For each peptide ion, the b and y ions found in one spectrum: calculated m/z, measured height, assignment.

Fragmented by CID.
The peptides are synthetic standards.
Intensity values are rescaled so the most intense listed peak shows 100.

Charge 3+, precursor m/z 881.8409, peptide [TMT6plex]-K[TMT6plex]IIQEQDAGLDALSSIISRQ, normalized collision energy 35
657.395 | 100 <b7++>
835.480 | 73 <b11++>
790.442 | 50 <y7>
721.424 | 43 <b9++>
974.563 | 31 <y9>
692.914 | 26 <b8++>
1089.590 | 26 <y10>
870.998 | 21 <b12++>
927.540 | 21 <b13++>
1259.695 | 20 <y12>
1330.733 | 18 <y13>
777.966 | 16 <b10++>
787.413 | 16 <y15++>
1249.223 | 15 <b19++>
851.934 | 14 <y16++>
903.526 | 14 <y8>
535.852 | 13 <b5++>
599.882 | 12 <b6++>
703.410 | 12 <y6>
1127.657 | 11 <b17++>
700.512 | 10 <b2>
971.057 | 10 <b14++>
471.331 | 9 <b4++>
587.428 | 9 <b1>
1070.697 | 9 <b5>
407.302 | 8 <b3++>
503.294 | 8 <y4>
813.596 | 8 <b3>
390.210 | 6 <y3>
723.383 | 6 <y14++>
1198.756 | 6 <b6>
616.378 | 5 <y5>
941.655 | 5 <b4>
1014.573 | 5 <b15++>
1202.674 | 5 <y11>
1313.783 | 5 <b7>
1445.759 | 5 <y14>
601.841 | 4 <y11++>
630.351 | 4 <y12++>
915.963 | 4 <y17++>
972.505 | 4 <y18++>
1029.047 | 4 <y19++>
350.760 | 3 <b2++>
545.299 | 3 <y10++>
1171.173 | 3 <b18++>
294.218 | 2 <b1++>
452.267 | 2 <y8++>
665.870 | 2 <y13++>
1384.820 | 2 <b8>
1573.818 | 1 <y15>
1702.861 | 1 <y16>
1830.919 | 1 <y17>

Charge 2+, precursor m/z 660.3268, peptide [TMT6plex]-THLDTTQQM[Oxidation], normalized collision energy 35
577.804 | 100 <b8++>
1026.542 | 49 <b7>
513.775 | 24 <b7++>
898.483 | 22 <b6>
696.388 | 21 <b4>
797.435 | 17 <b5>
581.361 | 16 <b3>
294.112 | 10 <y2>
1154.600 | 9 <b8>
523.218 | 8 <y4>
468.277 | 7 <b2>
624.266 | 7 <y5>
422.170 | 4 <y3>
739.293 | 4 <y6>
449.745 | 3 <b6++>
495.221 | 3 <y8++>
852.377 | 3 <y7>
331.218 | 2 <b1>
348.698 | 2 <b4++>
399.221 | 2 <b5++>
989.436 | 2 <y8>

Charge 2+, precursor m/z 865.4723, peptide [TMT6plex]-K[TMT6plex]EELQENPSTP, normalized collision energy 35
807.941 | 100 <b10++>
665.374 | 53 <b7++>
757.417 | 30 <b9++>
1329.741 | 16 <b7>
713.901 | 13 <b8++>
608.353 | 9 <b6++>
1215.698 | 6 <b6>
543.832 | 4 <b5++>
1086.656 | 4 <b5>
401.203 | 3 <y4>
716.471 | 3 <b2>
845.513 | 3 <b3>
958.597 | 3 <b4>

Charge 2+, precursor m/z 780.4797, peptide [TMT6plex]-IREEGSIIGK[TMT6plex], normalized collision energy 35
757.441 | 100 <b4>
803.519 | 98 <y6>
433.297 | 83 <y2>
546.381 | 45 <y3>
1127.662 | 45 <b8>
628.398 | 36 <b3>
932.561 | 30 <y7>
1061.604 | 30 <y8>
376.276 | 28 <y1>
1184.684 | 26 <b9>
1014.578 | 25 <b7>
499.355 | 23 <b2>
659.465 | 17 <y4>
343.254 | 15 <b1>
609.356 | 13 <y9++>
746.497 | 11 <y5>
901.494 | 9 <b6>
814.462 | 8 <b5>
507.793 | 4 <b7++>
592.845 | 4 <b9++>
1217.705 | 4 <y9>
564.335 | 2 <b8++>

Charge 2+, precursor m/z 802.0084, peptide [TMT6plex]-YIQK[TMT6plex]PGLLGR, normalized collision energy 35
612.383 | 100 <y6>
991.634 | 65 <b4>
1210.783 | 50 <y9>
393.234 | 47 <b1>
686.442 | 37 <b8++>
629.900 | 34 <b7++>
506.318 | 29 <b2>
1097.699 | 29 <y8>
634.376 | 28 <b3>
714.953 | 27 <b9++>
969.641 | 25 <y7>
605.895 | 22 <y9++>
1428.898 | 20 <b9>
573.358 | 13 <b6++>
515.330 | 8 <y5>
1258.792 | 8 <b7>
544.847 | 7 <b5++>
1371.876 | 7 <b8>
549.353 | 6 <y8++>
345.224 | 4 <y3>
485.324 | 4 <y7++>
1145.708 | 4 <b6>
232.140 | 1 <y2>
458.309 | 1 <y4>
1088.687 | 1 <b5>

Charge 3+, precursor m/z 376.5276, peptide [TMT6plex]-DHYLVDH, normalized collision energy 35
482.256 | 100 <b2>
483.256 | 96 <y4>
323.163 | 84 <b3++>
370.172 | 68 <y3>
486.753 | 47 <b6++>
136.055 | 45 <y2++>
241.632 | 37 <b2++>
156.077 | 22 <y1>
646.320 | 22 <y5>
345.197 | 15 <b1>
271.104 | 11 <y2>
645.319 | 9 <b3>
429.240 | 6 <b5++>
379.705 | 4 <b4++>
392.193 | 2 <y6++>
758.403 | 1 <b4>